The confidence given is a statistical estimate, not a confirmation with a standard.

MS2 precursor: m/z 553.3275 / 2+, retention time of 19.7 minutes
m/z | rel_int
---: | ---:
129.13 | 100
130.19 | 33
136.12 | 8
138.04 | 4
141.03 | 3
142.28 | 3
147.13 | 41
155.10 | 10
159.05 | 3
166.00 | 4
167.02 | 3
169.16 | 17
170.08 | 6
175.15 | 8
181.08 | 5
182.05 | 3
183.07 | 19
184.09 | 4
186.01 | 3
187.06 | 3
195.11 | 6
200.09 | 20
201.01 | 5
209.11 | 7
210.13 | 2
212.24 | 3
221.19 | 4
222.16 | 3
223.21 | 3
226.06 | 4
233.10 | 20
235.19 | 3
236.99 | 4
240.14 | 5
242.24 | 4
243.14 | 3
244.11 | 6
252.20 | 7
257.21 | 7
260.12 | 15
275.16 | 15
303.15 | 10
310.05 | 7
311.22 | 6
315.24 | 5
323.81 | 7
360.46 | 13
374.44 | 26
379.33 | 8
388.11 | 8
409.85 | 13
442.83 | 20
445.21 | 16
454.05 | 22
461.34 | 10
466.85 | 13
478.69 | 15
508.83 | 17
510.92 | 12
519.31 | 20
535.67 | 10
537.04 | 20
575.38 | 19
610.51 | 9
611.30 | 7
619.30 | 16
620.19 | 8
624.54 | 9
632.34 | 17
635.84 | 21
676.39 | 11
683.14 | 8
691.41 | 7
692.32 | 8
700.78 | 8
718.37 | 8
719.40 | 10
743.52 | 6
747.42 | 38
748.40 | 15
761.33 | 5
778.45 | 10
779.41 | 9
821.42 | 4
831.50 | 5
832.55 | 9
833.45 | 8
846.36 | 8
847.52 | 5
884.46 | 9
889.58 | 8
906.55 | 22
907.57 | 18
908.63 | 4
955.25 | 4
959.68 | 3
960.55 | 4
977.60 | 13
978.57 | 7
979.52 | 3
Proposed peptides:
* KAQGPQHVIK, 95%
PTMs: none; Formula: C49H84N16O13; Calculated mass: 1104.6404 Da; Share of listed intensity explained: 31%; Cleavages seen: 7 of 9; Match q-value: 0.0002; Protein: Geranylgeranyl reductase (MSMEI_0998, I7G7T9); Precursor neutral mass: 1104.640 Da; Order taken from the database: G4-P5, Q6-H7
Fragment annotation: 147.13 (y(1)), 260.12 (y(2)), 624.54 (y(5)), 778.45 (y(7)), 906.55 (y(8)), 977.60 (y(9)), 200.09 (b(2)), 747.42 (b(7)), 129.13 (y(1)-H2O), 242.24 (y(2)-H2O), 889.58 (y(8)-NH3), 960.55 (y(9)-NH3), 183.07 (b(2)-NH3), 719.40 (a(7)), 748.40 (b(7) isotope), 978.57 (y(9) isotope)

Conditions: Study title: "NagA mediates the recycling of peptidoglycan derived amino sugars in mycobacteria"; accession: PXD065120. Organism(s): Mycolicibacterium smegmatis. Recorded for this sample: material: whole cells; medium: Middlebrook 7H9; time: mid-exponential phase (OD600 0.8); genotype: wild type. Peptides were produced with trypsin as the protease. Tandem mass spectra were obtained on Orbitrap Fusion. Fragments were measured at unit resolution, so match them within 0.5 m/z.